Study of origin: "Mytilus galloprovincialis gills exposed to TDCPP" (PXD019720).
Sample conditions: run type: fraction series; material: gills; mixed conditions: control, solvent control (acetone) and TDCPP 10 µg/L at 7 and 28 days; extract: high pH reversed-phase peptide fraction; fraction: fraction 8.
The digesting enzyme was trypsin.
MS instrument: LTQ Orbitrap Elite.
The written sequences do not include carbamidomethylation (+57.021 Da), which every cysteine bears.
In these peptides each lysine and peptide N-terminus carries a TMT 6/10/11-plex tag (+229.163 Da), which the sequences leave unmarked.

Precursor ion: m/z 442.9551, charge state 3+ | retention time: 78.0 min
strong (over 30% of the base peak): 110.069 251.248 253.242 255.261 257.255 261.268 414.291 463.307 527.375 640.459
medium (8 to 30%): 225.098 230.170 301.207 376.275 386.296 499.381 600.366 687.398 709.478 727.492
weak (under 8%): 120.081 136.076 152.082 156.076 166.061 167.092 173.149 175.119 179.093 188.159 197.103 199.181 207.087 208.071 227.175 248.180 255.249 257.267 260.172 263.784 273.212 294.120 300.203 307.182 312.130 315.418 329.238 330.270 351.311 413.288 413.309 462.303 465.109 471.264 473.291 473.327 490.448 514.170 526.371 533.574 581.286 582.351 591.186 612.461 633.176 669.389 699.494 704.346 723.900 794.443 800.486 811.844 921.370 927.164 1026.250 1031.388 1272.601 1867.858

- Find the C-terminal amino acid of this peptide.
  Lysine, i.e. K.

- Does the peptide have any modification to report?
  No reportable modification.

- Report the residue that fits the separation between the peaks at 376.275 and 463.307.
  gap=87.032; residue=serine (S); residue mass=87.032

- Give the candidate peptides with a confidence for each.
  ALILSHSK
Match confidence: 99%

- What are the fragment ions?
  {"Imm-H": 110.069, "int(SH-CO)": 197.103, "int(LI-CO)": 199.181, "int(SH-H2O)": 207.087, "int(SH)": 225.098, "int(LI)": 227.175, "tag ion": 230.170, "a1": 273.212, "int(SHS-H2O)": 294.120, "b1": 301.207, "int(SHS)": 312.130, "y1": 376.275, "a2": 386.296, "b2": 414.291, "y2": 463.307, "a3": 499.381, "b3": 527.375, "y3-H2O": 582.351, "y3": 600.366, "a4": 612.461, "b4": 640.459, "y4-H2O": 669.389, "y4": 687.398, "a5": 699.494, "b5-H2O": 709.478, "b5": 727.492, "y5": 800.486}

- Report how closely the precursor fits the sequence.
  The theoretical value, m/z 442.9552, yields a relative error of -0.1 ppm.

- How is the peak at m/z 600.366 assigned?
  Ion y3 is the peak at m/z 600.366: the last 3 residues (HSK), charge 1+.